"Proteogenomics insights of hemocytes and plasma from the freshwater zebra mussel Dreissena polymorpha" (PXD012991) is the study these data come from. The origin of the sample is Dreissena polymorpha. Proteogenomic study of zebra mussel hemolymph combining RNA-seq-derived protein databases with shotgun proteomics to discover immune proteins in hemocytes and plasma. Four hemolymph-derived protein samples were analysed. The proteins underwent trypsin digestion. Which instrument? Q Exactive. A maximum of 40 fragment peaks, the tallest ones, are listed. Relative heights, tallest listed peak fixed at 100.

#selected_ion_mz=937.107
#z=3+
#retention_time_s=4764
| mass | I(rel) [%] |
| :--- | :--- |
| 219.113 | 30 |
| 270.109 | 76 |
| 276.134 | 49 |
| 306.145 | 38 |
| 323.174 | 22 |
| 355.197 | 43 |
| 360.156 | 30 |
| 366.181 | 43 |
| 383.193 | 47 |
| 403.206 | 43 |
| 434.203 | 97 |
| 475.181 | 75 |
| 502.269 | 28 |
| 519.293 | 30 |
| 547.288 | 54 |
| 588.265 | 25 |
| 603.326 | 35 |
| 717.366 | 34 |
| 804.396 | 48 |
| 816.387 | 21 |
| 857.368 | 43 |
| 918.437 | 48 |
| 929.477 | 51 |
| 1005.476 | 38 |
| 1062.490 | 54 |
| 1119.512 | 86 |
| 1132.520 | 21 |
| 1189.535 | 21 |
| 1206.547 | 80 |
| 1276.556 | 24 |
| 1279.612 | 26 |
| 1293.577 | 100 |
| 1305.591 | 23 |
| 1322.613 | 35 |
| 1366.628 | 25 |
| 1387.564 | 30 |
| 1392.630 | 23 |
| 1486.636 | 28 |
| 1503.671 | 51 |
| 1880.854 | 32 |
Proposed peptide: TGFQIPGDIPFDDLSSGGSNSNSLNNR 0.99
Elemental formula: C118H181N35O45
Bond coverage: 15 of 26
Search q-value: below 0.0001
Stretches of unproven order: T1-F3, P6-D8, P10-L14, S23-L24, N25-R27
Ions assigned: 270.109 int PGD | 276.134 int FQ | 306.145 b3 | 360.156 int PFD | 383.193 int IPGD | 403.206 y3 | 434.203 b4 | 475.181 int PFDD | 519.293 a5 | 547.288 b5 | 588.265 int PFDDL | 603.326 y5 | 717.366 y6 | 804.396 y7 | 816.387 b8 | 918.437 y8 | 929.477 b9 | 1005.476 y9 | 1062.490 y10 | 1119.512 y11 | 1206.547 y12 | 1276.556 y13-NH3 | 1293.577 y13 | 1503.671 y15-H2O | 1880.854 y18